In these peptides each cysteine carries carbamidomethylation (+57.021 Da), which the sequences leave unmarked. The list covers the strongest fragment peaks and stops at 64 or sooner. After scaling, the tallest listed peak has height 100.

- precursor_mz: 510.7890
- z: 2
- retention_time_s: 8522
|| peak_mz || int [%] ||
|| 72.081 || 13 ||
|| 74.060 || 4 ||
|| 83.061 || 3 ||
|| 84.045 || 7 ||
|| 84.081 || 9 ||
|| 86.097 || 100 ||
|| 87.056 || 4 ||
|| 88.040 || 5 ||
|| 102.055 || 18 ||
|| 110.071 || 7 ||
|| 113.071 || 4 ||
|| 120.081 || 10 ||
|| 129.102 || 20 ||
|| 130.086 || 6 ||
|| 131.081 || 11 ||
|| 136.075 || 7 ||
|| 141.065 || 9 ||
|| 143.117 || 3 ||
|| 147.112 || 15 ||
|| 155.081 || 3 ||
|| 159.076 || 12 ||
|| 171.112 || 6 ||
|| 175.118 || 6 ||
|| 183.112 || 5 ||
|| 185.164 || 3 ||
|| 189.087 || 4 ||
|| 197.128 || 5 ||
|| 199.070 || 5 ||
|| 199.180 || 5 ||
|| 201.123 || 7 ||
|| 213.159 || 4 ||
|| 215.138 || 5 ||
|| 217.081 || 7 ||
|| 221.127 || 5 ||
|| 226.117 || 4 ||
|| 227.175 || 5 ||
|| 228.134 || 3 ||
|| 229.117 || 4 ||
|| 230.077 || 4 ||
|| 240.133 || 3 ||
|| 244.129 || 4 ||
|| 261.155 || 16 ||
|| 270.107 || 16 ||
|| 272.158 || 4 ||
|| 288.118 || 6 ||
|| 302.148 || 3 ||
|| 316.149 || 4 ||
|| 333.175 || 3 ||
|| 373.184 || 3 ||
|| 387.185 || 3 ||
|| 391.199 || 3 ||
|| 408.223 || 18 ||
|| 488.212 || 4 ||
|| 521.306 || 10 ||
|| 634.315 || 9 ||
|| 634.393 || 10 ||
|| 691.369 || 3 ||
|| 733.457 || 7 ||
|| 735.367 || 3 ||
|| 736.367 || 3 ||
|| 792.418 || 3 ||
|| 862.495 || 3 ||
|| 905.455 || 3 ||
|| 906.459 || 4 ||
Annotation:
- 147.112: y1
- 261.155: y2
- 408.223: y3
- 521.306: y4
- 634.393: y5
- 733.457: y6
- 862.495: y7
- 159.076: b2
- 288.118: b3
- 387.185: b4
- 129.102: y1-18
- 130.086: y1-17
- 244.129: y2-17
- 391.199: y3-17
- 141.065: b2-18
- 270.107: b3-18
- 131.081: a2
- 185.164: internal VL-28
- 189.087: internal SE-28
- 199.070: internal SE-18
- 199.180: internal LL-28
- 201.123: internal EV-28
- 213.159: internal VL
- 217.081: internal SE
- 227.175: internal LL
- 229.117: internal EV
- 316.149: internal SEV
- 72.081: imm(V)
- 84.045: imm(E-18)
- 84.081: imm(K-17)
- 86.097: imm(L/I)
- 87.056: imm(N)
- 102.055: imm(E)
- 120.081: imm(F)
Sequences that fit:
* ASEVLLFNK [99%]
Molecular formula: C47H77N11O14
Matched intensity: 75%
Source protein: Enoyl-CoA delta isomerase 2 (eci2, A0A8M1N0S4)
Species: Danio rerio
Measured neutral mass: 1019.563 Da
Stretches of unproven order: A1-S2

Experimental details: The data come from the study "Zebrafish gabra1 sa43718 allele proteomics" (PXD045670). The material is from Danio rerio. The sample: material: whole brain homogenate. The digesting enzyme was trypsin. Source instrument: Q Exactive.